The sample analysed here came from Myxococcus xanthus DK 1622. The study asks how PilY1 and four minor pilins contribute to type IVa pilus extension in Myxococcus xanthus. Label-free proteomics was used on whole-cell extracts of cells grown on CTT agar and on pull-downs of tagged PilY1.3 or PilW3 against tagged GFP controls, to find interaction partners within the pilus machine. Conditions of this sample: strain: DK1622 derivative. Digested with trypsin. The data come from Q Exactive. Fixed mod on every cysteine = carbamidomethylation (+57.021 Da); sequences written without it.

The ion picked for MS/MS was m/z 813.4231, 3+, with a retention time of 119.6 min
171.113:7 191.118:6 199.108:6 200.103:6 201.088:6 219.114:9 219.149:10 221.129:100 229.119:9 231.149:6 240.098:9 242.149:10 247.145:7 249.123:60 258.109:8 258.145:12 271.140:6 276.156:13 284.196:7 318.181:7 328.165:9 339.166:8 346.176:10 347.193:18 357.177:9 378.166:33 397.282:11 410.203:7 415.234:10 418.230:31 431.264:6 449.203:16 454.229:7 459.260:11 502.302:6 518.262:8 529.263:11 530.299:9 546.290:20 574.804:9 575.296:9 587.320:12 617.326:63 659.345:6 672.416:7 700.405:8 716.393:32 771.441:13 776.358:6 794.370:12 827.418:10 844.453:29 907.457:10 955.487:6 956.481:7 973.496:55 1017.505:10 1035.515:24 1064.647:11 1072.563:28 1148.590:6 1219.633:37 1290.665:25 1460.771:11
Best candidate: TFEAPTFLAGIAFVEQVAQAAEK, very high
Chemical formula: C113H172N26O34; Precursor mass error: -2.2 ppm; Bonds covered: 18 of 22; From protein: Putative pterin-4-alpha-carbinolamine dehydratase (MXAN_6773, Q1CXI3); Residues: 33-55; Organism: Myxococcus xanthus; Measured neutral mass: 2437.247 Da
Fragment ions: 171.113 int(GI), 191.118 int(AF-CO), 199.108 int(PT), 200.103 int(AQ), 201.088 int(EA), 219.114 int(AF), 219.149 int(FV-CO), 221.129 a2, 229.119 int(VE), 240.098 int(EQ-H2O), 242.149 int(LAG), 247.145 int(FV), 249.123 b2, 258.109 int(EQ), 258.145 y2-H2O, 271.140 int(AQA), 276.156 y2, 318.181 int(AFV), 328.165 int(PTF-H2O), 339.166 int(VEQ-H2O), 346.176 int(PTF), 347.193 y3, 357.177 int(VEQ), 378.166 b3, 418.230 y4, 431.264 int(IAFV), 449.203 b4, 459.260 int(PTFL), 529.263 y5-NH3, 530.299 int(PTFLA), 546.290 y5, 587.320 int(PTFLAG), 617.326 y6, 716.393 y7, 776.358 b7-H2O, 794.370 b7, 827.418 y8-NH3, 844.453 y8, 907.457 b8, 955.487 y9-H2O, 973.496 y9, 1017.505 b10-H2O, 1035.515 b10, 1072.563 y10, 1148.590 b11, 1219.633 b12, 1290.665 y12, 1460.771 y14